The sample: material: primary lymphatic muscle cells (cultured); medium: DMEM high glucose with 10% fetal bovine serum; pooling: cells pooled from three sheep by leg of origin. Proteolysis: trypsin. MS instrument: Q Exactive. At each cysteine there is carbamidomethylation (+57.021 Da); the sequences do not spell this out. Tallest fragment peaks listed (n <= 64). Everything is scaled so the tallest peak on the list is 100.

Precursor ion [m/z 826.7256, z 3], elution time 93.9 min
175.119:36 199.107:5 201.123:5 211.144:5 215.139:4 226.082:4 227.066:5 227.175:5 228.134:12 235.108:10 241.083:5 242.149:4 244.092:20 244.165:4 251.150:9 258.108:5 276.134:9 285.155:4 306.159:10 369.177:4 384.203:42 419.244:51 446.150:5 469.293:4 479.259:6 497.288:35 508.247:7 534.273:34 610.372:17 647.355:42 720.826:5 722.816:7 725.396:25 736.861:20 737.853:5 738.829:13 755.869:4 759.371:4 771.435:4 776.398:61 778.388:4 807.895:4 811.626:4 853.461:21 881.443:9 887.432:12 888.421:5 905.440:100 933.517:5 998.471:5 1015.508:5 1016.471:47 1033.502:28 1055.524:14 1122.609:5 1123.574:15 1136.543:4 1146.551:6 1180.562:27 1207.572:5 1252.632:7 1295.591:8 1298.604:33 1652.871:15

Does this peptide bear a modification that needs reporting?
No.

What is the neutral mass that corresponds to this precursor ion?
First m/z − 1.00728, then × 3: 2477.155 Da.

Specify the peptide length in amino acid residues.
Length: 20 residues.

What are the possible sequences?
FVHLLDQSDQDFQEELDLMR - near certain

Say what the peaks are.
{"y1 +R": 175.119, "y2 +M": 306.159, "y3 +L": 419.244, "y4 +D": 534.273, "y5 +L": 647.355, "y6 +E": 776.398, "y7 +E": 905.440, "y8 +Q": 1033.502, "y9 +F": 1180.562, "y10 +D": 1295.591, "b3 +FVH": 384.203, "b4 +L": 497.288, "b5 +L": 610.372, "b6 +D": 725.396, "b7 +Q": 853.461, "b9 +SD": 1055.524, "b11 +QD": 1298.604, "y6-NH3": 759.371, "y7-H2O": 887.432, "y7-NH3": 888.421, "y8-NH3": 1016.471, "y8-H2O(2+)": 508.247, "a4": 469.293, "internal LL": 227.175, "internal DQ": 244.092, "internal HL": 251.150, "internal QE": 258.108, "internal FQ": 276.134, "internal DQSD": 446.150, "internal HLLD": 479.259}

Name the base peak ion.
It is y7 at m/z 905.440: the last 7 residues (EELDLMR), charge 1+.